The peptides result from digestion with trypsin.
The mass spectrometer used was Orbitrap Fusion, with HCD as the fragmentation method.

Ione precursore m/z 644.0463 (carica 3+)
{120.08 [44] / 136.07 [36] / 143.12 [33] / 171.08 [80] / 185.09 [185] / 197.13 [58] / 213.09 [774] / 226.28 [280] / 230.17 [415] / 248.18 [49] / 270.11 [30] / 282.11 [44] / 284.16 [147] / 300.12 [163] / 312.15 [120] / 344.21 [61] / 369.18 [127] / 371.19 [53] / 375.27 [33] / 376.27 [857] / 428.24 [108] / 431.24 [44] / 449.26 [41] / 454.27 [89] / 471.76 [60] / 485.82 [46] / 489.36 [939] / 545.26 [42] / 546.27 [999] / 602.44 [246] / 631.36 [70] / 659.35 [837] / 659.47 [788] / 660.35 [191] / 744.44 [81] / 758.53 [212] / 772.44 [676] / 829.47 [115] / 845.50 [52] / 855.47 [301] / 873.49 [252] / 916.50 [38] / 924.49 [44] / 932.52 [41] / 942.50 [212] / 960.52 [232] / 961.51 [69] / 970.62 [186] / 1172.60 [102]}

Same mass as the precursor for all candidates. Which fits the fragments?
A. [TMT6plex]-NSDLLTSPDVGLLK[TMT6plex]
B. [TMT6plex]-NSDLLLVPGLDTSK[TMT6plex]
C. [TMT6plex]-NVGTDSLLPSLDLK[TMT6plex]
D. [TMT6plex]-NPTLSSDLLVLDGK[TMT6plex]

A - [TMT6plex]-NSDLLTSPDVGLLK[TMT6plex].

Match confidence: almost certain
What each peak is: 376.27 -> y_1, 489.36 -> y_2, 602.44 -> y_3, 659.47 -> y_4, 758.53 -> y_5, 970.62 -> y_7, 344.21 -> b_1, 431.24 -> b_2, 546.27 -> b_3, 659.35 -> b_4, 772.44 -> b_5, 873.49 -> b_6, 960.52 -> b_7, 1172.60 -> b_9, 855.47 -> b_6-H2O, 942.50 -> b_7-H2O, 631.36 -> a_4, 845.50 -> a_6, 932.52 -> a_7, 185.09 -> internal SP, 213.09 -> internal PD, 282.11 -> internal SPD-H2O, 300.12 -> internal SPD, 312.15 -> internal PDV, 369.18 -> internal PDVG, 230.17 -> cleaved tag